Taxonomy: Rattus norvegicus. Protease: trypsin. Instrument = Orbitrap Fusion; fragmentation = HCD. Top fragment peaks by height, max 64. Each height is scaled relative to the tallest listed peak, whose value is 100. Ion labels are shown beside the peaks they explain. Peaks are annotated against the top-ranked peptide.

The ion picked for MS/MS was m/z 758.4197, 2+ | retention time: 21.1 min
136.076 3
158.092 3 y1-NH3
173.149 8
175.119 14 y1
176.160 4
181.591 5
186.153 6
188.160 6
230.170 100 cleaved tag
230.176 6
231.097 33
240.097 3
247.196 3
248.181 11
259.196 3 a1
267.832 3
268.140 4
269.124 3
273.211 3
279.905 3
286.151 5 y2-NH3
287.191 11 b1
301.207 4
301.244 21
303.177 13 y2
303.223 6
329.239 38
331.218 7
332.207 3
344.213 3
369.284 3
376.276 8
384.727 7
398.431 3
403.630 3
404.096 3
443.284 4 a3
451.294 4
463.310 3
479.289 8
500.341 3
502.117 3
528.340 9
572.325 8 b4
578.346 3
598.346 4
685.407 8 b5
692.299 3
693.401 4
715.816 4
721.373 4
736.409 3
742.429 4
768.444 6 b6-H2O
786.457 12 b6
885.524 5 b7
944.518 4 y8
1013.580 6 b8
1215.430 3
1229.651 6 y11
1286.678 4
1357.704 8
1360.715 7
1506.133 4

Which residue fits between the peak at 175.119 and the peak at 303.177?
Taking the difference yields 128.058, in agreement with glutamine (Q), residue mass 128.059.

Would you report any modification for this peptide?
Yes; a TMT 6/10/11-plex tag on the N-terminus.

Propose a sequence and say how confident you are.
#1 (tmt)-GPSTLTVQAEQR, probability 0.99

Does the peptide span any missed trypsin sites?
No missed cleavages.

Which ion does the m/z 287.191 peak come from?
The annotation at m/z 287.191 is b1, which stands for the first residue (G), charge 1+.